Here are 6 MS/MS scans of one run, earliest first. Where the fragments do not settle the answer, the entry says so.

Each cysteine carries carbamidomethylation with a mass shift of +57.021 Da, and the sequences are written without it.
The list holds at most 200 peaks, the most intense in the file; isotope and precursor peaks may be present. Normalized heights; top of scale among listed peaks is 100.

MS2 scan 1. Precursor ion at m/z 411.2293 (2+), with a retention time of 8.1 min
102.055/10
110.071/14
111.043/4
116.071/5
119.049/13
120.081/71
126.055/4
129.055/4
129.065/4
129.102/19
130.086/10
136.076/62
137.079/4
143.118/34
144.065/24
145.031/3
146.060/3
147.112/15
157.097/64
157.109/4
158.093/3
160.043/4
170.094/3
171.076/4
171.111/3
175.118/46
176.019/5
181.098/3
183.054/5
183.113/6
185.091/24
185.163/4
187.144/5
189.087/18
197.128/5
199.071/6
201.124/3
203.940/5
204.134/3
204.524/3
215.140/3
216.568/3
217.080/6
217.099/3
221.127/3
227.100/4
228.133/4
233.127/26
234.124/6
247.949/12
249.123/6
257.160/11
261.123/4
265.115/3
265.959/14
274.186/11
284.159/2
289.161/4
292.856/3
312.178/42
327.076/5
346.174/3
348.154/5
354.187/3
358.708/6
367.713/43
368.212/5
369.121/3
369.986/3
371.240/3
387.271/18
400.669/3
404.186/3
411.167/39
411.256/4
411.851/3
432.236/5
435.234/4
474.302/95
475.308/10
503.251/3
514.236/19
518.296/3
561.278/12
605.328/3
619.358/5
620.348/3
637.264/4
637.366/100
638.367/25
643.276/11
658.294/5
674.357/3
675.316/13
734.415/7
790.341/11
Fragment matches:
y1	175.118
y2	274.186
y3	387.271
y4	474.302
y5	637.366
y6	734.415
y6++	367.713
b2	185.091
b3	348.154
y1-H2O	157.109
y1-NH3	158.093
y2-NH3	257.160
y5-H2O	619.358
y6-H2O++	358.708
a2	157.097
internal-SI-H2O	183.113
internal-SI	201.124
internal-PY-CO	233.127
internal-PY	261.123
immonium Y	136.076
immonium Y 13C	137.079
y6++ 13C	368.212
y4 13C	475.308
y5 13C	638.367
What it could be:
#1 SPYSIVR: 0.95

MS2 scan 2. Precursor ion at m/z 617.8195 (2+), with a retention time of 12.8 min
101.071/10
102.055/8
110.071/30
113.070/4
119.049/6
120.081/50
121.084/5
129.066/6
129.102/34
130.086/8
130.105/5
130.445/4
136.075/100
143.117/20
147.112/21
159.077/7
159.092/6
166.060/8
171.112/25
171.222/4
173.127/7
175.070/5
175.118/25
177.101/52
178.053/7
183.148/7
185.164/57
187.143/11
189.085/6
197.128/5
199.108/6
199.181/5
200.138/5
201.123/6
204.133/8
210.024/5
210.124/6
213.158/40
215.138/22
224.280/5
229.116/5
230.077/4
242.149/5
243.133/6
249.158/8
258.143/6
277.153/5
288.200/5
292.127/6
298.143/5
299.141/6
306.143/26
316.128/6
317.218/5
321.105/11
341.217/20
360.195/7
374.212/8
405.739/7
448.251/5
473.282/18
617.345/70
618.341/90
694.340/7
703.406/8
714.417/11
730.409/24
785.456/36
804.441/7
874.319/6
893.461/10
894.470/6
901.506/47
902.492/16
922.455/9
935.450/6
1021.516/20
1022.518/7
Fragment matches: nothing assigned
What it could be: unidentified

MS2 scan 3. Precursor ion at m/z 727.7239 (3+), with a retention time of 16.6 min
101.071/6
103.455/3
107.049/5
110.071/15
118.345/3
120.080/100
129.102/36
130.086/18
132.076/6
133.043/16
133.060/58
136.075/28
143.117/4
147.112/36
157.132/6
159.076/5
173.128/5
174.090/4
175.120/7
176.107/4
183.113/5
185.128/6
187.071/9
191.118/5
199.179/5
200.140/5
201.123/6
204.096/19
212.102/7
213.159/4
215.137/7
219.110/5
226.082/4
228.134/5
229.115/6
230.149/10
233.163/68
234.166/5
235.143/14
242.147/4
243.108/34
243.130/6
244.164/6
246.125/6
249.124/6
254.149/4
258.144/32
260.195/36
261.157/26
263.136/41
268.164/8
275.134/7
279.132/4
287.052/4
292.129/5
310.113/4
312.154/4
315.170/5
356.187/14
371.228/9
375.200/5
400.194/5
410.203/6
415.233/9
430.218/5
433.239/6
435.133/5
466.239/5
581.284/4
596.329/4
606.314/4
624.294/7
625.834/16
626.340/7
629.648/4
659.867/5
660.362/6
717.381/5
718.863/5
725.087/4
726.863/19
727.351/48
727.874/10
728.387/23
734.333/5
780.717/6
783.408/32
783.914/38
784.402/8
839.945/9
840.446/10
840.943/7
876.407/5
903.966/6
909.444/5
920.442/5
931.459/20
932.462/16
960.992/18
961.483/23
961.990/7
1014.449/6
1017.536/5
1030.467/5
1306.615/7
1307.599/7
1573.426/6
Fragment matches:
y1	147.112
y2	260.195
y11++	625.834
y14++	783.408
y15++	839.945
y17++	960.992
y18++	1017.536
b2	261.157
b3	375.200
b16++	903.966
b17++	961.483
y1-H2O	129.102
y1-NH3	130.086
a2	233.163
internal-INQ	356.187
immonium Q	101.071
immonium F	120.080
immonium Y	136.075
a2 13C	234.166
y11++ 13C	626.340
y14++ 13C	783.914
y15++ 13C	840.446
y15++ 13C2	840.943
b17++ 13C	961.990
What it could be:
#1 FINQILSDGRPTYLSTDIK: 0.90

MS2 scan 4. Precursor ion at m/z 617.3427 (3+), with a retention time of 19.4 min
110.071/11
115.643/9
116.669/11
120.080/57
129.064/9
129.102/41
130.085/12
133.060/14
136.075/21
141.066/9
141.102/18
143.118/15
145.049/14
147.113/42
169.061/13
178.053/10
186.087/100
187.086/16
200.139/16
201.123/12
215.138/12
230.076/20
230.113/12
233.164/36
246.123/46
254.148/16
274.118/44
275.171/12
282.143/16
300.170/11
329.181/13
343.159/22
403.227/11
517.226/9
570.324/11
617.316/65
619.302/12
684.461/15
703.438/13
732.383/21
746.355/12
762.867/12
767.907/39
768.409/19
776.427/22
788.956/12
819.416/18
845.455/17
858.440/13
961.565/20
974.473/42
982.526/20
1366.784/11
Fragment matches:
y1	147.113
y2	275.171
y4	403.227
y6	619.302
y7	732.383
y9	982.526
y14++	776.427
b2	186.087
y1-H2O	129.102
y1-NH3	130.085
y3-NH3	329.181
y14-NH3++	767.907
b2-NH3	169.061
b3-NH3	282.143
immonium H	110.071
y14-NH3++ 13C	768.409
What it could be:
#1 ANIQNTIIHILTDGAQK: 0.98

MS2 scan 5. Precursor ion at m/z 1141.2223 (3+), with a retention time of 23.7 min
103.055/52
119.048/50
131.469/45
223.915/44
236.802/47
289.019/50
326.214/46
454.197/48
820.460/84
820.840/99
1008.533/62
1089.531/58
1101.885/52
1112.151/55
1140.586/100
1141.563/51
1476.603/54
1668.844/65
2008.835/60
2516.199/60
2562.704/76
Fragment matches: nothing assigned
What it could be: not identified

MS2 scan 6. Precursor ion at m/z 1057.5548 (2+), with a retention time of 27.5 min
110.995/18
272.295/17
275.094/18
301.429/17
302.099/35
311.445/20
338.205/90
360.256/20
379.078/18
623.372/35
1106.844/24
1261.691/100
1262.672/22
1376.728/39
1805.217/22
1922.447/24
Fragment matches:
y5	623.372
y11	1261.691
y12	1376.728
b3	338.205
internal-ADD	302.099
What it could be:
#1 [-17.0265]-QLLADDVDPSNNLIYSLIK: 0.60
#2 something else: 0.40

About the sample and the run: The study's record names Dictyostelium discoideum and Salmonella enterica subsp. enterica serovar Typhimurium str. 14028S. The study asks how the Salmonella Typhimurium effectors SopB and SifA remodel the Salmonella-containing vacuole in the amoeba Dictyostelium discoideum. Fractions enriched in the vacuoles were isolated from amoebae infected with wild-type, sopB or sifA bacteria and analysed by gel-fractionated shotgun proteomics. Vacuole-enriched fractions run on NuPAGE 4-12% gel, each lane cut into 10 slices, reduced, alkylated, in-gel trypsin digestion, C18 desalting; nano-LC (EASY-nLC 1000, 15 cm C18, 30 min gradient) on Q Exactive Plus, DDA top-10 HCD. Experimental condition: fraction: gel slice 2. The proteins underwent trypsin digestion. Fragmentation was carried out by HCD.